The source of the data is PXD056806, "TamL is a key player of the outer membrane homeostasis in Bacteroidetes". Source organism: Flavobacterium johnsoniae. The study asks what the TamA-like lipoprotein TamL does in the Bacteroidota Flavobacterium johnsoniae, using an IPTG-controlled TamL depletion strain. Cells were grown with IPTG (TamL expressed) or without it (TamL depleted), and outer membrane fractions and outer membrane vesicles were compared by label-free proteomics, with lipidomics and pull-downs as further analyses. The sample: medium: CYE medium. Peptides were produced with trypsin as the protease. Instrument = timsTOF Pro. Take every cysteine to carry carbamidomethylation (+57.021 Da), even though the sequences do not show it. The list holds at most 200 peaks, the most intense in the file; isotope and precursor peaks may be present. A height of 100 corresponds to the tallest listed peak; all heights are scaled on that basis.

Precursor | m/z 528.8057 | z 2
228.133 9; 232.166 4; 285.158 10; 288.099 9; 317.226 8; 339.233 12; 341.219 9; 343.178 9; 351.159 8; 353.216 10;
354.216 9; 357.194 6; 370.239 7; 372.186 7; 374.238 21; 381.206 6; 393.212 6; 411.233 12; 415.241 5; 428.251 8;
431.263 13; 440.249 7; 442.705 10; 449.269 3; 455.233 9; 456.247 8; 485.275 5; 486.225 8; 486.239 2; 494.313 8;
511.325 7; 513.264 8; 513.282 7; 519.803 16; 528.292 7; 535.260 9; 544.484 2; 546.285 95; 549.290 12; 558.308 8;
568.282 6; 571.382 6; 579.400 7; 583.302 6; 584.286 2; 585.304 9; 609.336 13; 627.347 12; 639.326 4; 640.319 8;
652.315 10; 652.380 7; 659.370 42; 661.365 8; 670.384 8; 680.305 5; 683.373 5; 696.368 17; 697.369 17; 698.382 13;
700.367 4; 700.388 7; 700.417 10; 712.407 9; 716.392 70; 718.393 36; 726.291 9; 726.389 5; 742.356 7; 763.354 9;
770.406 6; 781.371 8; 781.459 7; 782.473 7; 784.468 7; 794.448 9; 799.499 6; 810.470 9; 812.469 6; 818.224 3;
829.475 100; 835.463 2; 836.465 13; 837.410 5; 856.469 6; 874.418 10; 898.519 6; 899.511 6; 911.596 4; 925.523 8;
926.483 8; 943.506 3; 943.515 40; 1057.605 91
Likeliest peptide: INLGLN(+0.98)GGIGK, probability 99%
Modified residues: deamidation on N6; Formula: C46H81N13O15; Explained intensity: 38%; Bond coverage: 7 of 10; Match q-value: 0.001; Neutral mass: 1055.597 Da; Order not shown by the fragments: G8-K11
Peak labels:
y9: 829.475
y6: 546.285
y8: 716.392
y7: 659.370
y10: 943.515
y4: 374.238
p-18(2+): 519.803
y5: 431.263
b3: 341.219
b2: 228.133
y10-17: 926.483
b5: 511.325
b4-17: 381.206
y9(2+): 415.241
b7: 683.373
b9-18: 835.463